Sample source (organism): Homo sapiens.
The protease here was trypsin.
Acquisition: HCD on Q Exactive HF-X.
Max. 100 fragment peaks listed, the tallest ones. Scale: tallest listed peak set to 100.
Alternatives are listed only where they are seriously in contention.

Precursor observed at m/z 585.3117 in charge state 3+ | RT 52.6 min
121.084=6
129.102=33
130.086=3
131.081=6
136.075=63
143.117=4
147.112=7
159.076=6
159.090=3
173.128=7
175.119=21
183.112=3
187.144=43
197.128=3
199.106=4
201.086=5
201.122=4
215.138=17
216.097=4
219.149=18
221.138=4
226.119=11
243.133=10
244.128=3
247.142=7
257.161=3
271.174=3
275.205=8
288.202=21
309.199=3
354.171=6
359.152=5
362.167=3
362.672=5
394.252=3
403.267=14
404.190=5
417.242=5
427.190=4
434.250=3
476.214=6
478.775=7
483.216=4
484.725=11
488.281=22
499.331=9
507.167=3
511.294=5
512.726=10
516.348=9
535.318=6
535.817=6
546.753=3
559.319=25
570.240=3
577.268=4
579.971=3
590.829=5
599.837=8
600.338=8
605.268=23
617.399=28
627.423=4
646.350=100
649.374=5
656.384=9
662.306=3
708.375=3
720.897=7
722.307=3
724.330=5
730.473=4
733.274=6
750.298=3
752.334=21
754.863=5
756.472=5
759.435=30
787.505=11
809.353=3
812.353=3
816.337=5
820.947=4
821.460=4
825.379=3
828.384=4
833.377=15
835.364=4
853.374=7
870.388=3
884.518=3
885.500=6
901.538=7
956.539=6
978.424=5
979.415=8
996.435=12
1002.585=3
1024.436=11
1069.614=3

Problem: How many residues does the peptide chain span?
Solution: Length: 16 residues.

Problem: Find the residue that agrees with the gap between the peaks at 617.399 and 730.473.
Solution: The gap is 113.074, which matches leucine or isoleucine (L/I), residue mass 113.084.

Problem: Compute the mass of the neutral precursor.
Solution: The expression (m/z − 1.00728) × 3 evaluates to 1752.913 Da.

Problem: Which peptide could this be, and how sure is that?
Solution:
* DREGFFTNGLTLGAKK: 99%

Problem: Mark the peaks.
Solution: {"y1-H2O": 129.10, "y1-NH3": 130.09, "y1": 147.11, "y2": 275.21, "y6++": 309.20, "y8++": 394.25, "y4": 403.27, "b7++": 427.19, "y5-NH3": 499.33, "b9++": 512.73, "y5": 516.35, "a5": 577.27, "b5": 605.27, "y6": 617.40, "a6": 724.33, "y7": 730.47, "b6": 752.33, "y8": 787.51, "a7": 825.38, "b7-H2O": 835.36, "b7": 853.37, "y9-NH3": 884.52, "y9": 901.54, "y10": 1002.59, "b9": 1024.44}
Probably co-isolated: VFDKDGNGYISAAELR/3 at m/z 585.63, with y1 175.12, b2 247.14, y2 288.20, b3 362.17, y3 417.24, y4 488.28, y5 559.32, y6 646.35, b6 662.31, b8 833.38, b9 996.44